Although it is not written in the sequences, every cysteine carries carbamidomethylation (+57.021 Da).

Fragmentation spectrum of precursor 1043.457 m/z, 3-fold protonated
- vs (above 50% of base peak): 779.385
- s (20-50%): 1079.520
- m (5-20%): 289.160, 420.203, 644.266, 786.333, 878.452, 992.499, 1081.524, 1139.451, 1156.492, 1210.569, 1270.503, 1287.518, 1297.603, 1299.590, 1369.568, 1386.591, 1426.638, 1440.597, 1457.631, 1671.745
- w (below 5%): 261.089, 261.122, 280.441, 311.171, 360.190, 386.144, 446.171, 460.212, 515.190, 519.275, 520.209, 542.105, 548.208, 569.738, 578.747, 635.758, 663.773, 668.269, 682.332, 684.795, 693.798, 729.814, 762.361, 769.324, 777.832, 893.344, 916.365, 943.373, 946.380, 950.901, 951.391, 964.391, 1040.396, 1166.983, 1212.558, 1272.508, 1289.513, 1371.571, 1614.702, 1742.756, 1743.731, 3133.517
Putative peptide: QSLMCGHQDVMVAGGMESMSNVPYVMNR (confidence 99%)
Mods: only the fixed ones
Share of listed intensity explained: 85%
Bonds covered: 17 of 27
Source protein: Acetyl-CoA acetyltransferase, mitochondrial (ACAT1, P24752)
Residues: 138-165
Protein's organism: Homo sapiens
Stretches of unproven order: Q1-V10, N27-R28
Fragment ions: 289.160 (y2) | 420.203 (y3) | 519.275 (y4) | 682.332 (y5) | 779.385 (y6) | 878.452 (y7) | 992.499 (y8) | 1079.520 (y9) | 1210.569 (y10) | 1297.603 (y11) | 1426.638 (y12) | 1614.702 (y14) | 1671.745 (y15) | 1742.756 (y16) | 1156.492 (b10) | 578.747 (b10^2) | 1287.518 (b11) | 644.266 (b11^2) | 1386.591 (b12) | 693.798 (b12^2) | 1457.631 (b13) | 786.333 (b15^2) | 762.361 (y6-NH3) | 311.171 (b3-H2O) | 1040.396 (b9-NH3) | 520.209 (b9-H2O^2) | 1139.451 (b10-NH3) | 569.738 (b10-H2O^2) | 1270.503 (b11-NH3) | 635.758 (b11-NH3^2) | 1369.568 (b12-NH3) | 684.795 (b12-H2O^2) | 1440.597 (b13-NH3) | 777.832 (b15-NH3^2) | 950.901 (b18-H2O^2) | 951.391 (b18-NH3^2) | 1166.983 (b22-NH3^2) | 261.089 (ME internal) | 261.122 (PY internal) | 360.190 (VPY internal)

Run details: The sample was obtained from Homo sapiens. Recorded for this sample: strain: K562; treatment: none (nuclear proteome); extract: nuclear extract, FASP digest; method: label-free, SAX fractionation; fraction: SAX pH 5. Fragmentation used: HCD.